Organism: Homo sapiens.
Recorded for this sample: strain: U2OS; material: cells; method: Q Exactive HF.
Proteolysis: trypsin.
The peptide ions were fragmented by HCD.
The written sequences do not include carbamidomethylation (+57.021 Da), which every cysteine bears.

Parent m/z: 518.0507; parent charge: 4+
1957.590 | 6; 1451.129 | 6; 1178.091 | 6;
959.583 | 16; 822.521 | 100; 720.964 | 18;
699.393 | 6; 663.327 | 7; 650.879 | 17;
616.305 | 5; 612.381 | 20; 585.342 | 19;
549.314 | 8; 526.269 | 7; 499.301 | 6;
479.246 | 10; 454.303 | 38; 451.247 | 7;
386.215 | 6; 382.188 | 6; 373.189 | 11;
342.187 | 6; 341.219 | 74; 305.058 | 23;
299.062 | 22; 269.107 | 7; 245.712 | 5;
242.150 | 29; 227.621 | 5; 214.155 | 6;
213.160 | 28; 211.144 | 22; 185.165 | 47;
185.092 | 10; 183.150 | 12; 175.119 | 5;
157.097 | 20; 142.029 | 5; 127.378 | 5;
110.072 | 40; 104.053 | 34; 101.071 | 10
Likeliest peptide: VIQLMPSPIMHPLILNPR [very high]
Theoretical neutral mass: 2068.1689 Da
Explained intensity: 82%
Bonds covered: 11 of 17
Protein match: Transcription factor ETV6 (ETV6, P41212)
Organism: Homo sapiens
Observed mass: 2068.174 Da
Marked peaks: 822.521 -> y7 | 341.219 -> b3 | 185.165 -> a2 | 110.072 -> imm H | 454.303 -> b4 | 104.053 -> imm M | 242.150 -> int(IQ) | 213.160 -> b2 | 211.144 -> int(PI) | 612.381 -> y5 | 157.097 -> int(PS-CO) | 585.342 -> b5 | 650.879 -> y11 2+ | 959.583 -> y8 | 183.150 -> int(PI-CO) | 373.189 -> int(QLM) | 185.092 -> int(PS) | 479.246 -> int(PIMH) | 101.071 -> imm Q | 526.269 -> int(PSPIM) | 663.327 -> int(PSPIMH) | 269.107 -> int(MH) | 214.155 -> int(IQ-CO) | 386.215 -> y3 | 342.187 -> int(LMP) | 499.301 -> y4 | 175.119 -> y1